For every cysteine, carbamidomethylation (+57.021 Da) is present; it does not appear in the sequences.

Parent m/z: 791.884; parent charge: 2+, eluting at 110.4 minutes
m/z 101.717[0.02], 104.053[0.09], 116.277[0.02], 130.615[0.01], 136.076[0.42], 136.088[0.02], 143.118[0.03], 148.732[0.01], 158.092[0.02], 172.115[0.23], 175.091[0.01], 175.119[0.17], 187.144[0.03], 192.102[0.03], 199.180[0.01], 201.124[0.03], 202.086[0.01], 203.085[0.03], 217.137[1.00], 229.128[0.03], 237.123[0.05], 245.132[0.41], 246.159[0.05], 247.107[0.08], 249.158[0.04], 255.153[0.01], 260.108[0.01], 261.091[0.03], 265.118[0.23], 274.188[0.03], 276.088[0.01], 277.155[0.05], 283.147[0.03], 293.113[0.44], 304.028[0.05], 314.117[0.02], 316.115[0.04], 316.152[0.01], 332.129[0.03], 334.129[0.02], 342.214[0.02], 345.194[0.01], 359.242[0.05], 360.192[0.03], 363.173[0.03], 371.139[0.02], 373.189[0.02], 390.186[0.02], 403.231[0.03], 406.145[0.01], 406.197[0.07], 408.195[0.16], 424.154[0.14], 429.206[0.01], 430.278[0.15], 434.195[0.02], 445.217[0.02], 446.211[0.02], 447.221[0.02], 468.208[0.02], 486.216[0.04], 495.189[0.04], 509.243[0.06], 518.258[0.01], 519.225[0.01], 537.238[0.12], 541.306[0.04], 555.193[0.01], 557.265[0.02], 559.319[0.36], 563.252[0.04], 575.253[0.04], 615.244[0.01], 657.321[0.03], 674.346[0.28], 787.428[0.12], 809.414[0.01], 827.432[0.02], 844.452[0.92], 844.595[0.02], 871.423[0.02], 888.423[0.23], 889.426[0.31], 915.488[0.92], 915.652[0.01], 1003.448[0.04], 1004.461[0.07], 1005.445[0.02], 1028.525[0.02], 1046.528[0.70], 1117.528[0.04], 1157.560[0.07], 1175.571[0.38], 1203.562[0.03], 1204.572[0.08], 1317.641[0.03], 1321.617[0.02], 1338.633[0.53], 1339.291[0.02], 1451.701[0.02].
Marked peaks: y1 +R (175.119), y2 +A (246.159), y3 +L (359.242), y4 +A (430.278), y5 +E (559.319), y6 +D (674.346), y7 +I (787.428), y8 +G (844.452), y9 +A (915.488), y10 +M (1046.528), y11 +E (1175.571), y12 +Y (1338.633), b2 +MI (245.132), b3 +Y (408.195), b4 +E (537.238), y1-NH3 (158.092), y2-NH3 (229.128), y3-NH3 (342.214), y5-H2O (541.306), y6-NH3 (657.321), y8-NH3 (827.432), y10-H2O (1028.525), y11-H2O (1157.560), y12-NH3 (1321.617), b3-H2O (390.186), b4-H2O (519.225), a2 (217.137), a4 (509.243), int MA-CO (175.091), int MA (203.085), int IY-CO (249.158), int MAG (260.108), int EM (261.091), int YE-CO (265.118), int IY (277.155), int YE (293.113), int EMA-H2O (314.117), int DEA (316.115), int EMA (332.129), int MAGI (373.189), int YEM-H2O (406.145), int IYE (406.197), int YEM (424.154), int YEMA (495.189), immonium M (104.053), immonium Y (136.076)
Candidate sequences:
1. MIYEMAGIDEALAR (99%)
Modifications: none; Formula: C68H111N17O22S2; Calculated monoisotopic mass: 1581.7531 Da; Explained intensity: 80%; Bonds covered: 12 of 13; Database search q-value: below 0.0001; Protein match: Large ribosomal subunit protein uL16 (rplP, A0AAI8MLR2); Residues: 102-115; Taxon: Helicobacter cinaedi; Neutral mass: 1581.753 Da; Residues whose order the peaks leave open: M1-I2

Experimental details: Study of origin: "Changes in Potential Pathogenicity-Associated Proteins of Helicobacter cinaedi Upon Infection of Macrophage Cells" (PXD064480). Organism: Helicobacter cinaedi CCUG 18818 = ATCC BAA-847. Sample details: strain: ATCC BAA-847. Digestion enzyme: trypsin. Instrument of acquisition: Q Exactive HF.